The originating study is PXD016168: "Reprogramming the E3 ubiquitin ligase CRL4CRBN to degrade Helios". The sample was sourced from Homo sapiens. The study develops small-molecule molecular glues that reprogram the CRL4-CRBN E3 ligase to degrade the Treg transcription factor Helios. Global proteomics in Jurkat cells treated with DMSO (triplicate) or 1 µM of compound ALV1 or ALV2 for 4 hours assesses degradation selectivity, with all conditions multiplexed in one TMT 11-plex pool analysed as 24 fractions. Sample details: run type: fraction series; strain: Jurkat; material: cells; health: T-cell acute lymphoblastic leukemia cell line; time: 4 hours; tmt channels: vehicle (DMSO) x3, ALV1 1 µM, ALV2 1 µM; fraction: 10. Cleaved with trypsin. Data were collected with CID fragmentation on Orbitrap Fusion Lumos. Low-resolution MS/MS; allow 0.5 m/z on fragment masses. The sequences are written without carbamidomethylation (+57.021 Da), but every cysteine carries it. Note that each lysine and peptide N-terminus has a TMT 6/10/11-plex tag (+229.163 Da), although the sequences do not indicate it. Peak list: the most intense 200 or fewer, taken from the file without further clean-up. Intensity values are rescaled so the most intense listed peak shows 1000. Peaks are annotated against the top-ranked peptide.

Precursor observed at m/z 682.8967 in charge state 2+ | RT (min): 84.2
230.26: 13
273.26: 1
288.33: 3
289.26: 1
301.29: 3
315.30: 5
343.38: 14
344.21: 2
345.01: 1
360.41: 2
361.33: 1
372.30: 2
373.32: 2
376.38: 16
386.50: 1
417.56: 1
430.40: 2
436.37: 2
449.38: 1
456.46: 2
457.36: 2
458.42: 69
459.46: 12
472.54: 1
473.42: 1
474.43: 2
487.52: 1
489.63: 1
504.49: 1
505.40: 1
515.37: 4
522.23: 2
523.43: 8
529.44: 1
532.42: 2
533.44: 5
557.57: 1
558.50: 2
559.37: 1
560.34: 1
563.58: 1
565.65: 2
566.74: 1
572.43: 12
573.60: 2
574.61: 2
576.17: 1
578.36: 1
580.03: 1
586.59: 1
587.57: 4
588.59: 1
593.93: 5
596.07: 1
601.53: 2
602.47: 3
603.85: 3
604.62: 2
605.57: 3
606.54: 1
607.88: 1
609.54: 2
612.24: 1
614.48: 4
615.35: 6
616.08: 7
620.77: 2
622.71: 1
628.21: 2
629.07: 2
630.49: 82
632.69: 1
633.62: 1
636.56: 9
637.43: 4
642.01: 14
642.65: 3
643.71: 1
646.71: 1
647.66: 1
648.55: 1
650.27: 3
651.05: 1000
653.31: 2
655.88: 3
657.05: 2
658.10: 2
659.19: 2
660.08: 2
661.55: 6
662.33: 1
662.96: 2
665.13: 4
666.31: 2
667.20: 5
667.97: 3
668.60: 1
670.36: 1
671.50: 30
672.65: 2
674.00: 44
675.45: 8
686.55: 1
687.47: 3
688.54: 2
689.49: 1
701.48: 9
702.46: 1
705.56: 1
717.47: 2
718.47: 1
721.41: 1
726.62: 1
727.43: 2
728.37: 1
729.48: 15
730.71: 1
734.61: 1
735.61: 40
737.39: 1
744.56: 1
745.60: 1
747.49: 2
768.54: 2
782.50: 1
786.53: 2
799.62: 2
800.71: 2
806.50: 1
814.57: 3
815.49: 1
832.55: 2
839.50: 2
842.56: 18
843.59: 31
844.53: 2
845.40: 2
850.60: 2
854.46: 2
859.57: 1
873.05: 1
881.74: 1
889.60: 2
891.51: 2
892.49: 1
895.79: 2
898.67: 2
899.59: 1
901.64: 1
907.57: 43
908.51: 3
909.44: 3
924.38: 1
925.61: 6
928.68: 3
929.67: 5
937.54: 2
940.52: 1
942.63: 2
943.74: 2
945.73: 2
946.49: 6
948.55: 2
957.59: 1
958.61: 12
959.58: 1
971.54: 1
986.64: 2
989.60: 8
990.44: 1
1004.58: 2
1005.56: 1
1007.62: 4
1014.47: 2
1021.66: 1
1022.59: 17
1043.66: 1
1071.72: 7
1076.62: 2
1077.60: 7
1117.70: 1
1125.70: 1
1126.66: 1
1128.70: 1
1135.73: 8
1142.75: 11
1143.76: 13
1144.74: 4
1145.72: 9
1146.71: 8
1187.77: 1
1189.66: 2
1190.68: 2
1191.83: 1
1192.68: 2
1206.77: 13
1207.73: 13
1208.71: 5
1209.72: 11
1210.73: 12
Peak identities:
y4 735.61
y6 +GD 907.57
b2 +LD 458.42
b4 +GD 630.49
parent-H2O++ 674.00
b2 iso1 459.46
y6 iso1 908.51
Possible sequences:
  LDGDVLM(+15.99)K, 0.99
Molecular formula: C54[13C]8H107N11[15N]2O18S
Mass error: +0.1 ppm
Bond coverage: 2 of 7
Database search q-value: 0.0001
Source protein: Protein LLP homolog (LLPH, Q9BRT6)
Protein's organism: Homo sapiens
Order not shown by the fragments: L1-D2, G3-D4, V5-K8